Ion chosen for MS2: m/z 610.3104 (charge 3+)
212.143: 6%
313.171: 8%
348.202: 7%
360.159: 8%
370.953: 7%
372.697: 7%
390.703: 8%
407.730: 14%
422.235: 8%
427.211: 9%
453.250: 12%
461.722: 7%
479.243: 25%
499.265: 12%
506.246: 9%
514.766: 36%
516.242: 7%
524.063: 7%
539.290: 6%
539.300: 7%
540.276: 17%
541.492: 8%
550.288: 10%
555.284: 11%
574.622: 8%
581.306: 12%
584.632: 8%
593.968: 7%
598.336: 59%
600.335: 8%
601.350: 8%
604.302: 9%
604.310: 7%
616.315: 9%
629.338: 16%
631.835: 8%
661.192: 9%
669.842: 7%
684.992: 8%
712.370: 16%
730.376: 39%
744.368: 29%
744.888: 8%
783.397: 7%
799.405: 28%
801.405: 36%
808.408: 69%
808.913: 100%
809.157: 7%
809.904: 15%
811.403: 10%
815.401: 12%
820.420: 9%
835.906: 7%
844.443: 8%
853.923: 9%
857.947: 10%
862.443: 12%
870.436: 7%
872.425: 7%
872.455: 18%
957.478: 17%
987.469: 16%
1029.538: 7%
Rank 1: NVERVPFDAATLHTSTA [very strong]
Modified residues: none; Intensity explained: 63%; Cleavages seen: 12 of 16; Order not fixed by the main ion series: E3-R4, H13-T16
Peak identities: b6++ at 348.202, PFD internal at 360.159, TLHT internal at 453.250, b8++ at 479.243, b4 at 499.265, b9-NH3++ at 506.246, b9++ at 514.766, y5 at 516.242, b10++ at 550.288, b5-NH3 at 581.306, b5 at 598.336, parent-H2O+++ at 604.310, y6 at 629.338, y7-H2O at 712.370, y7 at 730.376, y8-H2O at 783.397, y15-H2O++ at 799.405, y8 at 801.405, y15++ at 808.408, y15++ 13C at 808.913, b15-NH3++ at 811.403, y16++ at 857.947, b16++ at 870.436, y9 at 872.455, b8 at 957.478, y10 at 987.469

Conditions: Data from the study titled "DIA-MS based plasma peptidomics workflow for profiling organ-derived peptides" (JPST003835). Origin (species): Mus musculus. Sample conditions: material: plasma; extract: endogenous peptide extract. Proteolytic digestion was not part of the sample preparation. MS used: timsTOF HT.